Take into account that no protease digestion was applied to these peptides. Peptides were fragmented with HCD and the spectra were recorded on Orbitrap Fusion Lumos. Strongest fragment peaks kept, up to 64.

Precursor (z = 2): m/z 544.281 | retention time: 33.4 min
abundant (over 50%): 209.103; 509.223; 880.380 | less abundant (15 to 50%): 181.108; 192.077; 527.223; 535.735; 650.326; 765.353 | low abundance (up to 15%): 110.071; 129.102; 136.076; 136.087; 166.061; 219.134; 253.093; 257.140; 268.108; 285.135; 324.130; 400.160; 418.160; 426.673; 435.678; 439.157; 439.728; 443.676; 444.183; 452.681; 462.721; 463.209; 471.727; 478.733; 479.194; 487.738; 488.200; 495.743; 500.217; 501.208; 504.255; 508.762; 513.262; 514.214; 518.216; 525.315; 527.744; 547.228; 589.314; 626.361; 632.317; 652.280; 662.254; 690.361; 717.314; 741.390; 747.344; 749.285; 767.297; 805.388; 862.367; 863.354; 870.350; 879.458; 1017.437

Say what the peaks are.
110.071 imm(H) | 181.108 a2 | 209.103 b2 | 324.130 b3 | 478.733 b8^2+ | 508.762 y8^2+ | 879.458 y7

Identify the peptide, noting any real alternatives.
AHDKKDFNL
Probability: 0.98